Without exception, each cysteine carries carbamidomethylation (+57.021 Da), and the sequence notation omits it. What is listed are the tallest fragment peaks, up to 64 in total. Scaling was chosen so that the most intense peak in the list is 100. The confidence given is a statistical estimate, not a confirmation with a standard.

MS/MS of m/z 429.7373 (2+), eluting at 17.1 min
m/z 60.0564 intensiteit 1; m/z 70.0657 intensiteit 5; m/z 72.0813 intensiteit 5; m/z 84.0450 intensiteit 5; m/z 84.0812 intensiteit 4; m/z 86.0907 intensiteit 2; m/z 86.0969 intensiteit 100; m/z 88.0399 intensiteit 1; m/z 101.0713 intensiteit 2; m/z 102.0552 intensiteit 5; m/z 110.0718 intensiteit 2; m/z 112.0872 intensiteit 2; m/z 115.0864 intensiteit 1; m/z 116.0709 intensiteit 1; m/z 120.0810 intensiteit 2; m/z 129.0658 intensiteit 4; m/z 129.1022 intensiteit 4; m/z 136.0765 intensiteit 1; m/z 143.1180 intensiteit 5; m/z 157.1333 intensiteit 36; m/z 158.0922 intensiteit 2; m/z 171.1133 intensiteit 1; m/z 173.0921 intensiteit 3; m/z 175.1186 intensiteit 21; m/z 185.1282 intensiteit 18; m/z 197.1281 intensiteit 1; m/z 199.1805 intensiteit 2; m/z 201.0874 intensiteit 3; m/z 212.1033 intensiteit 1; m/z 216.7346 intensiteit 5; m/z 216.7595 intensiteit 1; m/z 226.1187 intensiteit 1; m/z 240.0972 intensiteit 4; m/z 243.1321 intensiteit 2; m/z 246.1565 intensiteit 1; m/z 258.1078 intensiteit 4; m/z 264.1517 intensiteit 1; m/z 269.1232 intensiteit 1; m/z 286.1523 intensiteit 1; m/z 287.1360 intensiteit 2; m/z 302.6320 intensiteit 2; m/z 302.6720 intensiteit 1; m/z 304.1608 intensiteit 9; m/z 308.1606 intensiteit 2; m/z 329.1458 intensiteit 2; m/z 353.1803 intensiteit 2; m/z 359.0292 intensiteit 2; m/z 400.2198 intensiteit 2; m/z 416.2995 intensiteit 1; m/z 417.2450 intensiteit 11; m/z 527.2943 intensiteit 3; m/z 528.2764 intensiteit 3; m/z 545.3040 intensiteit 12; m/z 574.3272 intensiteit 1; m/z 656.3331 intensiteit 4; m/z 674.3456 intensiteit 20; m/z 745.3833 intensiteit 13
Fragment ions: 175.1186 [y1], 304.1608 [y2], 417.2450 [y3], 545.3040 [y4], 674.3456 [y5], 745.3833 [y6], 185.1282 [b2], 158.0922 [y1-17], 286.1523 [y2-18], 287.1360 [y2-17], 400.2198 [y3-17], 527.2943 [y4-18], 528.2764 [y4-17], 264.1517 [y4-18^2], 656.3331 [y5-18], 157.1333 [a2], 173.0921 [internal AE-28], 201.0874 [internal AE], 240.0972 [internal EQ-18], 243.1321 [internal IE], 258.1078 [internal EQ], 329.1458 [internal AEQ], 84.0450 [immonium E-18], 86.0969 [immonium L/I], 101.0713 [immonium Q], 102.0552 [immonium E], 112.0872 [immonium R-17]
Match: LAEQIER
Confidence: very high
Modified residues: none
Theoretical neutral mass: 857.4607 Da
Precursor mass error: -0.7 ppm
Intensity explained: 82%
Measured neutral mass: 857.460 Da
Order not fixed by the main ion series: none

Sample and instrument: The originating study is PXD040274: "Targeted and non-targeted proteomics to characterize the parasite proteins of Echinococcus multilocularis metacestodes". This sample is of Echinococcus multilocularis origin. The sample: material: metacestode vesicle tissue; method: nanoLC C18, Q Exactive, data-dependent label-free. Proteolysis was carried out with trypsin. The fragmentation method was HCD.